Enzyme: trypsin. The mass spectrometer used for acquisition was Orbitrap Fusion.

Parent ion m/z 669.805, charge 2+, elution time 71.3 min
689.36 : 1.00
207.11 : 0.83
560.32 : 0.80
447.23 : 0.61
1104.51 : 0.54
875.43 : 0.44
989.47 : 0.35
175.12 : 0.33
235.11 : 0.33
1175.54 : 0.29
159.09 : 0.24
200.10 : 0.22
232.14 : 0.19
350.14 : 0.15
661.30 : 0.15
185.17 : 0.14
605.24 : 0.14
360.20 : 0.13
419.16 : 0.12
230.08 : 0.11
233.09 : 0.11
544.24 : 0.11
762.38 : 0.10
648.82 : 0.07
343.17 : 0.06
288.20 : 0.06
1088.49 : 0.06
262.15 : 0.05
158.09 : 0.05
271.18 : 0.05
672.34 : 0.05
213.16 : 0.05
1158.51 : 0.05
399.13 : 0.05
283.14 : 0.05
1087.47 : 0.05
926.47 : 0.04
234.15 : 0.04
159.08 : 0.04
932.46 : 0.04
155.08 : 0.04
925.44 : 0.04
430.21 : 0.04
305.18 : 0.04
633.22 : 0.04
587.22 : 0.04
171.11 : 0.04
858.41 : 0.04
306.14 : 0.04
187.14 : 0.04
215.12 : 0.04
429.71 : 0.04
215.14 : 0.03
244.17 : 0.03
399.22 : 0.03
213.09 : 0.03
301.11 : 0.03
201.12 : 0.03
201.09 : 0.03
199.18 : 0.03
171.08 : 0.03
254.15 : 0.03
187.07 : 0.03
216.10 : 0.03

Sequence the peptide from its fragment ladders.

The precursor's neutral mass is 1337.595 Da, given m/z 669.805 and charge 2+.

The y ions, taken from the C-terminus, build up from water plus a proton (19.018):
y1 175.12: +156.10 = R
y2 232.14: +57.02 = G
y3 360.20: +128.06 = Q
y4 447.23: +87.03 = S
y5 560.32: +113.09 = L/I
y6 689.36: +129.04 = E
y7 875.43: +186.07 = W
y8 989.47: +114.04 = N
y9 1104.51: +115.04 = D
y10 1175.54: +71.03 = A
Taking the last y ion from MH+ leaves 163.06 = Y

Start at 1.007 (a proton) and follow the b series from the N-terminus:
b2 235.11: +234.10 = possibly A + Y, or F + S, or H + P (order not shown)
b3 350.14: +115.03 = D

The spectrum matches YADNWELSQGR, whose calculated mass is 1337.600 Da. Caveat: nothing in these steps tells L from I.

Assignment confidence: very high, 99%
Annotated peaks: y1-NH3 158.09, imm(W) 159.09, y1 175.12, int(AD) 187.07, int(LS) 201.12, a2 207.11, y2-NH3 215.12, int(SQ) 216.10, int(DN) 230.08, y2 232.14, b2 235.11, int(ADN) 301.11, y3-NH3 343.17, b3 350.14, y3 360.20, y7-NH3^2 429.71, y4-NH3 430.21, y4 447.23, y9-NH3^2 544.24, y5 560.32, precursor-NH3^2 661.30, y6-NH3 672.34, y6 689.36, y7-NH3 858.41, y7 875.43, y8 989.47, y9 1104.51, y10-NH3 1158.51, y10 1175.54